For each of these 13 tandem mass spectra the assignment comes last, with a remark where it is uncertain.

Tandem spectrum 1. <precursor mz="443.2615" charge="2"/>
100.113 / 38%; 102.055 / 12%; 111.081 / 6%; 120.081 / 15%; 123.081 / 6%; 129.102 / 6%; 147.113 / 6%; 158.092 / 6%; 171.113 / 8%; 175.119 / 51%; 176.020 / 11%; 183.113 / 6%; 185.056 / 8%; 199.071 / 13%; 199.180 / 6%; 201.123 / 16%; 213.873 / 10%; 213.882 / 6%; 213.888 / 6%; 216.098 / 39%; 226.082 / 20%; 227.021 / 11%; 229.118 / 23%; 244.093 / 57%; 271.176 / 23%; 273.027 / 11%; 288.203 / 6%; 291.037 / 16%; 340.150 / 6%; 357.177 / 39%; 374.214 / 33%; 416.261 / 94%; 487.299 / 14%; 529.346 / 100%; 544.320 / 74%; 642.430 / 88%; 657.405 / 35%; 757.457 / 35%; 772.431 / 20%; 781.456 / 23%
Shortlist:
  LDIGIGAAR 90%
Monoisotopic mass: 884.5080 Da
Marked peaks: 158.092 (y1-NH3); 175.119 (y1); 201.123 (a2); 229.118 (b2); 374.214 (y4); 487.299 (y5); 544.320 (y6); 657.405 (y7); 772.431 (y8)
Looks chimeric with: DQLLQLR, charge 2, m/z 443.26; its peaks: 244.093 (b2); 288.203 (y2); 357.177 (b3); 416.261 (y3); 529.346 (y4); 642.430 (y5)

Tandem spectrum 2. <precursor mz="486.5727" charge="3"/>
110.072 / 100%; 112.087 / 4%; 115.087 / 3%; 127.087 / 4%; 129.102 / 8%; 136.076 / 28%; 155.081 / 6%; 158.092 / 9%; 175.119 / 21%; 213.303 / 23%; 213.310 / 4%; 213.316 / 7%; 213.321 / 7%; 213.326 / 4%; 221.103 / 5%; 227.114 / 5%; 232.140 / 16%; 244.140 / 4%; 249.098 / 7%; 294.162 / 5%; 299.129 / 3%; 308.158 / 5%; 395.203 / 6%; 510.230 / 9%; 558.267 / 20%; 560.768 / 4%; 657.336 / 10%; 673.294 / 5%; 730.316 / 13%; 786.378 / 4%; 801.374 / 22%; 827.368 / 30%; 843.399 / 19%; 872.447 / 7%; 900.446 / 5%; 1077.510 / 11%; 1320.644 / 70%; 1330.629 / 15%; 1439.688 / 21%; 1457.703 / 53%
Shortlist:
  HSRPHGQ[Deamidated]VYGYR 99%
Monoisotopic mass: 1456.6960 Da
Marked peaks: 110.072 (Imm-H); 112.087 (Imm-R-NH3); 136.076 (Imm-Y); 158.092 (y1-NH3); 175.119 (y1); 244.140 (int SR); 308.158 (b5++); 395.203 (y3); 558.267 (y4); 560.768 (b10++); 657.336 (y5); 786.378 (y6); 801.374 (b7); 843.399 (y7); 872.447 (a8); 900.446 (b8); 1077.510 (y9); 1320.644 (y11); 1457.703 (precursor)

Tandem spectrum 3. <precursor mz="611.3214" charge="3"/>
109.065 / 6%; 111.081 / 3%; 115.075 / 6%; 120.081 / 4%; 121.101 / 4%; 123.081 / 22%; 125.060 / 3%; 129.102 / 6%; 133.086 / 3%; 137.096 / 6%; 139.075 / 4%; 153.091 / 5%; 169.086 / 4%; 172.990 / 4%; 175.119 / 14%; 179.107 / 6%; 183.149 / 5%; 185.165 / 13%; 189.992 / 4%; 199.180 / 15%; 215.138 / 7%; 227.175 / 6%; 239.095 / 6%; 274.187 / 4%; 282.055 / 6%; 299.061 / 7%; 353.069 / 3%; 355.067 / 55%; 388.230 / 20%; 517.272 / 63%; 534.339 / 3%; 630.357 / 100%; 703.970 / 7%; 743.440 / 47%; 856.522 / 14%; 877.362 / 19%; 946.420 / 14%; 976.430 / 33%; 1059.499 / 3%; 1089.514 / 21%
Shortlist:
  LVASLPEGGVLLLENVR with an iron(III) ion in place of three protons (+52.911 Da) (unlocalised) 90%
Marked peaks: 175.119 (y1); 185.165 (a2); 199.180 (int LL-CO); 227.175 (int LL); 274.187 (y2); 388.230 (y3); 517.272 (y4); 630.357 (y5); 743.440 (y6); 856.522 (y7); 877.362 (b9); 976.430 (b10); 1089.514 (b11)

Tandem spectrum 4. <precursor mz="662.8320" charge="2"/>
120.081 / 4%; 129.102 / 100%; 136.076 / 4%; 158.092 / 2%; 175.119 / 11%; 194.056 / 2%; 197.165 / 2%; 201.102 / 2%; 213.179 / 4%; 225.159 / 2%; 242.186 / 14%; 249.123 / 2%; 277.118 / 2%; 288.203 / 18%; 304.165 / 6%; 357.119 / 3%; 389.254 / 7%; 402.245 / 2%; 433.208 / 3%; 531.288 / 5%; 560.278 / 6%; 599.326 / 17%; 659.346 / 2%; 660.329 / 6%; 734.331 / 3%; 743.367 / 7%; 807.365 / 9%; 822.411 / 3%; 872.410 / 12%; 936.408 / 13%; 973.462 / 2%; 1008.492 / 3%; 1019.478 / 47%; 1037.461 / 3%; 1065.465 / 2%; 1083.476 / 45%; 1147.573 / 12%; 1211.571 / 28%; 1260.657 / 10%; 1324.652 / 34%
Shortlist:
  IKFEM[Oxidation]EQ[Deamidated]NLR 80%
  IKFEM[Oxidation]EQN[Deamidated]LR 15%
These differ only in where the modification sits.
Marked peaks under the best match: 120.081 (Imm-F); 158.092 (y1-NH3); 175.119 (y1); 225.159 (b2-NH3); 242.186 (b2); 288.203 (y2); 389.254 (b3); 402.245 (y3); 531.288 (y4); 660.329 (y5); 743.367 (y6-CH4SO); 807.365 (y6); 872.410 (y7-CH4SO); 936.408 (y7); 973.462 (b8-CH4SO); 1019.478 (y8-CH4SO); 1037.461 (b8); 1065.465 (y8-H2O); 1083.476 (y8); 1147.573 (y9-CH4SO); 1211.571 (y9); 1324.652 (precursor)

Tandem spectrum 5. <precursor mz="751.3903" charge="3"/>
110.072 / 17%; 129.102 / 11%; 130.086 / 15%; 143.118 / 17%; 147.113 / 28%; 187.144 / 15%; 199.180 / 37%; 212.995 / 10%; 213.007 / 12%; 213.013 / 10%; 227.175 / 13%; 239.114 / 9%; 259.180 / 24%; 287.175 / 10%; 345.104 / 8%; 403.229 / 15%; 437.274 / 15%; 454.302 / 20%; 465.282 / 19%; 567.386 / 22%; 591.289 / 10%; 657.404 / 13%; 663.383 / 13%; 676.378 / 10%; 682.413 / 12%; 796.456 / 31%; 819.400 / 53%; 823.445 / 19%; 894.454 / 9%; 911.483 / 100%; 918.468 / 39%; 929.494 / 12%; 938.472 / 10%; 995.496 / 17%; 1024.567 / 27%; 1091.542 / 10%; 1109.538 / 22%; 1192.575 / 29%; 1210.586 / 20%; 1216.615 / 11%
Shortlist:
  GITADEN[Deamidated]TAAHDIATLGVLNVR 35%
  something else 65%
Marked peaks: 110.072 (Imm-H); 143.118 (a2); 657.404 (y6)

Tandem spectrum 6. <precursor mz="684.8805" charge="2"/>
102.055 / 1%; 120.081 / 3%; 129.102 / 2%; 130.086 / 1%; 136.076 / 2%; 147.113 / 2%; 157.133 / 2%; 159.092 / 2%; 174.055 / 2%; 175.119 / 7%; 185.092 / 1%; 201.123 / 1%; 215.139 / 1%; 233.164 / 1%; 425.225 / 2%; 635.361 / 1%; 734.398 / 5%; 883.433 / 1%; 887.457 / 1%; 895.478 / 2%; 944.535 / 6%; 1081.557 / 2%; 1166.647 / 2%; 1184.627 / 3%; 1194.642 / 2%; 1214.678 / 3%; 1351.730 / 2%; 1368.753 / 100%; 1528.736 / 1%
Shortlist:
  [Delta:H(2)C(2)]-QNRPIPYWIR 85%
  something else 15%
Monoisotopic mass: 1367.7462 Da
Marked peaks: 136.076 (Imm-Y); 159.092 (Imm-W); 175.119 (y1); 425.225 (b3); 635.361 (b5); 734.398 (y5); 895.478 (b7); 944.535 (y7); 1081.557 (b8); 1166.647 (a9); 1194.642 (b9); 1214.678 (y9); 1368.753 (precursor)

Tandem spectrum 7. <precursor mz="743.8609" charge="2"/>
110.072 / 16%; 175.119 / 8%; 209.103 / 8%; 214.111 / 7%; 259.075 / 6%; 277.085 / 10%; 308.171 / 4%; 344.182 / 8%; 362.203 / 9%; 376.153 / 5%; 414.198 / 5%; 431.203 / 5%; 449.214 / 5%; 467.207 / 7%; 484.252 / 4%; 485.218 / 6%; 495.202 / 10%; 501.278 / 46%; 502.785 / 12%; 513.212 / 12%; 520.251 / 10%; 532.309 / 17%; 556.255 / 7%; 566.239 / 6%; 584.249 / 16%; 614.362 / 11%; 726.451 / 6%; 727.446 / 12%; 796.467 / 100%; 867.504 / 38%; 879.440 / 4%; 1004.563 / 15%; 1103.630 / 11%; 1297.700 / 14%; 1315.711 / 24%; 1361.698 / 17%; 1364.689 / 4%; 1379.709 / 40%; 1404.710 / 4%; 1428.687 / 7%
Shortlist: no confident match

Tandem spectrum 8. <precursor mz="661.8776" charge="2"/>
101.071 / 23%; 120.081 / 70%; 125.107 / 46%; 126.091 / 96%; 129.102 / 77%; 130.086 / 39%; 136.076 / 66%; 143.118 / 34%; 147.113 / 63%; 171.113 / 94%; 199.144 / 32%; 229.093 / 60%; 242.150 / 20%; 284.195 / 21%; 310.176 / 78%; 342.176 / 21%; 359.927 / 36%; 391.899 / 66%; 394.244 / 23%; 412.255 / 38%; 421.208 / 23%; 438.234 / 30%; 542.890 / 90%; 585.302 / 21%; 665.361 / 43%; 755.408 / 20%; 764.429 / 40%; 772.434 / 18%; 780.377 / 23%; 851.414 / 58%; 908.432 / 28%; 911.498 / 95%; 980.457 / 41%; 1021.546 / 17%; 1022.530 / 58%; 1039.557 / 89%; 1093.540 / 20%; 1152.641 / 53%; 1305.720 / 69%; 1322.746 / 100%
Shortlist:
  [Acetyl]-KLQFVNLQYK 90%
Monoisotopic mass: 1321.7394 Da
Marked peaks: 101.071 (Imm-Q); 120.081 (Imm-F); 129.102 (y1-H2O); 130.086 (y1-NH3); 136.076 (Imm-Y); 143.118 (a1); 147.113 (y1); 171.113 (b1); 242.150 (int LQ); 284.195 (b2); 310.176 (y2); 394.244 (b3-H2O); 412.255 (b3); 421.208 (y3-NH3); 438.234 (y3); 665.361 (y5); 755.408 (b6-NH3); 764.429 (y6); 772.434 (b6); 911.498 (y7); 1022.530 (y8-NH3); 1039.557 (y8); 1152.641 (y9); 1322.746 (precursor)

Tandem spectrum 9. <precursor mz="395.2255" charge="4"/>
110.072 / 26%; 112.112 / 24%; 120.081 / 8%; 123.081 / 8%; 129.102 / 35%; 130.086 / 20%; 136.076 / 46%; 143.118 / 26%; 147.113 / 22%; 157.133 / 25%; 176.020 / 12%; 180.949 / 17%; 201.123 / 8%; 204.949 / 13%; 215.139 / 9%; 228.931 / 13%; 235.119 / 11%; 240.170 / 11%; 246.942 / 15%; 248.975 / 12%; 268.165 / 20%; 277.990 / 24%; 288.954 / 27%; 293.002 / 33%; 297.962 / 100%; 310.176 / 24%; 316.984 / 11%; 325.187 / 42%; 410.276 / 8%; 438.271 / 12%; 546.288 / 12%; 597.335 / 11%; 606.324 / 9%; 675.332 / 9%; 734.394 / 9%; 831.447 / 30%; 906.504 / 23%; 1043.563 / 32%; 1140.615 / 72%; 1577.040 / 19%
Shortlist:
  [Delta:H(2)C(2)]-IQGIPHLRPTEYK 85%
  something else 15%
Monoisotopic mass: 1576.8726 Da
Marked peaks: 110.072 (Imm-H); 112.112 (a1); 129.102 (y1-H2O); 130.086 (y1-NH3); 136.076 (Imm-Y); 147.113 (y1); 235.119 (int PH); 240.170 (a2); 268.165 (b2); 310.176 (y2); 325.187 (b3); 410.276 (a4); 438.271 (b4); 906.504 (y7); 1043.563 (y8); 1140.615 (y9)

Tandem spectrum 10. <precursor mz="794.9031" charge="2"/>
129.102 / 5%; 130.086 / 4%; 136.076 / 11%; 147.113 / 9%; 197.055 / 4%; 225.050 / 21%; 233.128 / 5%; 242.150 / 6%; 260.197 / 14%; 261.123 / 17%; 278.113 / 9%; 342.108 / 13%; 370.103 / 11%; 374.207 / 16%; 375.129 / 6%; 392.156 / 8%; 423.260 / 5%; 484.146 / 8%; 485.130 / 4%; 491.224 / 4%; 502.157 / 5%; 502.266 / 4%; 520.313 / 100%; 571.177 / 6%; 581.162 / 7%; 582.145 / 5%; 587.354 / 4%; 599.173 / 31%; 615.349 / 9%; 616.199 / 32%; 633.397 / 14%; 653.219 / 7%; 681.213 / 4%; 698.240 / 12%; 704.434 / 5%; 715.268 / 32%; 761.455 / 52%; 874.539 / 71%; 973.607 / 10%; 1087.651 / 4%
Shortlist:
  SDYNNVIGALPYLK, carrying a sodium ion in place of a proton (+21.982 Da) at an undetermined site 90%
Marked peaks: 129.102 (y1-H2O); 130.086 (y1-NH3); 136.076 (Imm-Y); 147.113 (y1); 197.055 (a2); 225.050 (b2); 233.128 (int PY-CO); 242.150 (int IGA); 260.197 (y2); 261.123 (int PY); 278.113 (int YN); 370.103 (b3-H2O); 374.207 (int LPY); 392.156 (int YNN); 423.260 (y3); 484.146 (b4-H2O); 485.130 (b4-NH3); 491.224 (int YNNV); 502.157 (b4); 520.313 (y4); 599.173 (b5-NH3); 616.199 (b5); 633.397 (y5); 698.240 (b6-NH3); 704.434 (y6); 715.268 (b6); 761.455 (y7); 874.539 (y8); 973.607 (y9); 1087.651 (y10)

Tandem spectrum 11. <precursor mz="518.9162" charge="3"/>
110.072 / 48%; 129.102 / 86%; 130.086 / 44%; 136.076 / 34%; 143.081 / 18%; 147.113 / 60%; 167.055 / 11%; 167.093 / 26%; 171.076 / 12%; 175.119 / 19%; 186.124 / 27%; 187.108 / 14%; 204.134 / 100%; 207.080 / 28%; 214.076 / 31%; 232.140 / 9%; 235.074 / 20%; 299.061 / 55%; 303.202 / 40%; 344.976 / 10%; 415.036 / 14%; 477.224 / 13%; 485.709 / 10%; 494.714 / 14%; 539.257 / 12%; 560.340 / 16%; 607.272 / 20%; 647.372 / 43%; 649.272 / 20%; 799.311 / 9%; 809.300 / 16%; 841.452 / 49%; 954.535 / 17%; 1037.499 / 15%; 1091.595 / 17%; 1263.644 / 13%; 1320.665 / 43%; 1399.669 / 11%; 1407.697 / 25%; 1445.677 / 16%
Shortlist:
  M[Oxidation]SGGDHIH[Carbamidomethyl]SGTVVGK 90%
Monoisotopic mass: 1553.7256 Da
Marked peaks: 110.072 (Imm-H); 129.102 (y1-H2O); 130.086 (y1-NH3); 147.113 (y1); 171.076 (b2-CH4SO); 186.124 (y2-H2O); 187.108 (y2-NH3); 204.134 (y2); 207.080 (a2); 235.074 (b2); 303.202 (y3); 560.340 (y6); 647.372 (y7); 841.452 (y8); 954.535 (y9); 1091.595 (y10); 1263.644 (y12); 1320.665 (y13); 1407.697 (y14)

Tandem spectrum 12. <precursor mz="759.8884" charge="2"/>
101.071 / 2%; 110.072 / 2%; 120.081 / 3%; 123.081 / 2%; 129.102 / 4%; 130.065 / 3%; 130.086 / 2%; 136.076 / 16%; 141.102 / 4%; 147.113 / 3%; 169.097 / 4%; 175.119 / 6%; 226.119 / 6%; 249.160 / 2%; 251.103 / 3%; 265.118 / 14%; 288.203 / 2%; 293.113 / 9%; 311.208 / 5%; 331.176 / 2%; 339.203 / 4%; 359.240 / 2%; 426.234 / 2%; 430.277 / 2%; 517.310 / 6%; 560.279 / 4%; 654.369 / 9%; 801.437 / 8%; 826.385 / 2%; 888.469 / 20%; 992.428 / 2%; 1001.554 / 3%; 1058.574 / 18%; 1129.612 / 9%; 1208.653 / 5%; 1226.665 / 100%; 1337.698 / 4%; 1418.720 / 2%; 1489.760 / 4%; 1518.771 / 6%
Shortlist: unknown

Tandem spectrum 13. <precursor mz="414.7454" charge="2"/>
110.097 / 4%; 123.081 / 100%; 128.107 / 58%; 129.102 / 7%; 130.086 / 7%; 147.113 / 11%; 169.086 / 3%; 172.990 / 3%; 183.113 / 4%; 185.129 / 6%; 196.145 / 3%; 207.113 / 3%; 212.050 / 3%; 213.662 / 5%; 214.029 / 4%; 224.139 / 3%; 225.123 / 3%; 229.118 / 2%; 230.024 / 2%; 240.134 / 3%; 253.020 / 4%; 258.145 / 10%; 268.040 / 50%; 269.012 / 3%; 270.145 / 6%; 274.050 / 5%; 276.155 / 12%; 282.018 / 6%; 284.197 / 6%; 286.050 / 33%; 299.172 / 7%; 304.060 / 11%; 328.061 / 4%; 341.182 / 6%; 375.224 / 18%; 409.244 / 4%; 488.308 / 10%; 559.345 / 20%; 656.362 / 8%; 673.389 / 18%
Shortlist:
  [Acetyl]-LNALVEK 90%
Monoisotopic mass: 827.4753 Da
Marked peaks: 128.107 (a1); 129.102 (y1-H2O); 130.086 (y1-NH3); 147.113 (y1); 258.145 (y2-H2O); 270.145 (b2); 276.155 (y2); 284.197 (int ALV); 299.172 (int NAL); 341.182 (b3); 375.224 (y3); 488.308 (y4); 559.345 (y5); 656.362 (y6-NH3); 673.389 (y6)

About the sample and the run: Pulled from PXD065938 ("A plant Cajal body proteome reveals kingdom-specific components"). Sample source (organism): Nicotiana benthamiana. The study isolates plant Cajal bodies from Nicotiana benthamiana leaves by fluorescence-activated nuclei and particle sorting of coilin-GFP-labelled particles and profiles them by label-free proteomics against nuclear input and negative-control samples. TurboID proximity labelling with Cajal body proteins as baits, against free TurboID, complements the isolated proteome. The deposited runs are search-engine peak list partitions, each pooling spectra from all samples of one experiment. Digestion enzyme: trypsin. Where isotope peaks gave a fragment's charge, it was converted to its singly charged m/z.